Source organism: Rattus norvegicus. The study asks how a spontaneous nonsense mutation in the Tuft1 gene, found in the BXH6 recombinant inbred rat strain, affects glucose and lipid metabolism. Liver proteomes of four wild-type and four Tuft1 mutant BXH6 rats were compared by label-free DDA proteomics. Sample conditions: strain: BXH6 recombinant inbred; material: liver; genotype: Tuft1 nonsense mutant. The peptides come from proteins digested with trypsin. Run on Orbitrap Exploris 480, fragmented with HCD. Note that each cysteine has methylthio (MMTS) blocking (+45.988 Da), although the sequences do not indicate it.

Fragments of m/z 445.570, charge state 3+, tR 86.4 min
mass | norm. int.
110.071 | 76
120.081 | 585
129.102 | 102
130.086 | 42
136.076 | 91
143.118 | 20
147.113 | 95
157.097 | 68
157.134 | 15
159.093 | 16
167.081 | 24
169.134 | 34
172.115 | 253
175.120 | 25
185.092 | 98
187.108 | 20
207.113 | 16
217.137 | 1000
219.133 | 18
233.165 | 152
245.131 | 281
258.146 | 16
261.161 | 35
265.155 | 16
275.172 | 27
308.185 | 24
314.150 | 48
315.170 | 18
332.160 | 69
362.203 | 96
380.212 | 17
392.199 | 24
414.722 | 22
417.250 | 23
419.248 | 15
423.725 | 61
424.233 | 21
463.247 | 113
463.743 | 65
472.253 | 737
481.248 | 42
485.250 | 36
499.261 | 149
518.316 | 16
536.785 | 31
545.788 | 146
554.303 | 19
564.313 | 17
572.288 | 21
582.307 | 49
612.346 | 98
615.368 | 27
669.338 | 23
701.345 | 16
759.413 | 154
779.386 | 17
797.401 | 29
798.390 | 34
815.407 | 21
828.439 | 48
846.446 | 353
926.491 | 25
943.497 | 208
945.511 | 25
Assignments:
147.113,y1 +K
846.446,y7
423.725,y7++
943.497,y8 +P
472.253,y8++
315.170,y8+++
545.788,y9++ +F
245.131,b2 +ML
392.199,b3 +F
129.102,y1-H2O
130.086,y1-NH3
572.288,y5-NH3
828.439,y7-H2O
414.722,y7-H2O++
926.491,y8-NH3
463.247,y8-H2O++
463.743,y8-NH3++
536.785,y9-H2O++
217.137,a2
120.081,Imm-F
Potential peptides:
* MLFPEKLDVDK | 70%